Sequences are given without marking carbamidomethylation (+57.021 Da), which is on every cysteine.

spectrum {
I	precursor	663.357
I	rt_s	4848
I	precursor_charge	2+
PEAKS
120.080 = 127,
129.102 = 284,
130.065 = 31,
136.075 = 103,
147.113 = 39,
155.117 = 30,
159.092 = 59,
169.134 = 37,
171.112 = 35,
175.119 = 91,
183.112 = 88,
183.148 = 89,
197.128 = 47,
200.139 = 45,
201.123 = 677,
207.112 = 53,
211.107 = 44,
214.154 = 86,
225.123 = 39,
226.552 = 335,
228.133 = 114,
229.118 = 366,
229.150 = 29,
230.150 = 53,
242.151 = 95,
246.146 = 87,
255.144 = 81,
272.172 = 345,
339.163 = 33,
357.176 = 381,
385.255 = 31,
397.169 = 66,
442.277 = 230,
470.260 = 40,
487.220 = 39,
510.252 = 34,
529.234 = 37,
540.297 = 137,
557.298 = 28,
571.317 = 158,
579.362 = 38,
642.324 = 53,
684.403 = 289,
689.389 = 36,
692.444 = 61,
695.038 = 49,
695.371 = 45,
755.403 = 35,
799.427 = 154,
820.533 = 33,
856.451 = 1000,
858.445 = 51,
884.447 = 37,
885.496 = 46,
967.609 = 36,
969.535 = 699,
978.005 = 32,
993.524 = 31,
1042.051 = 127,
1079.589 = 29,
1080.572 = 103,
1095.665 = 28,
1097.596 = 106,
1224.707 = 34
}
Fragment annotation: {"y1": 175.119, "y2": 272.172, "y3": 385.255, "y4": 442.277, "y5": 571.317, "y6": 684.403, "y7": 799.427, "y8": 856.451, "y9": 969.535, "y10": 1097.596, "b2": 229.118, "b3": 357.176, "b4": 470.260, "y2-NH3": 255.144, "y10-H2O": 1079.589, "y10-NH3": 1080.572, "y10-H2O^2": 540.297, "b2-H2O": 211.107, "b3-H2O": 339.163, "b5-NH3": 510.252, "a2": 201.123, "int. LG": 171.112, "int. LQ-CO": 214.154, "int. LQ": 242.151}
Peptide call: DLQLGDIEGIPR
Conf.: 99%
PTMs: none
Monoisotopic mass: 1324.6987 Da
Source protein: Hydroxylamine reductase (hcp, H9UDV4)
Species: Fervidobacterium pennivorans
Measured neutral mass: 1324.699 Da
Specificity: one end was not made by the enzyme
Order taken from the database: D1-L2

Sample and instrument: Origin (species): Fervidobacterium pennivorans DSM 9078. Digest: trypsin. Note that the instrument was Orbitrap Exploris 480.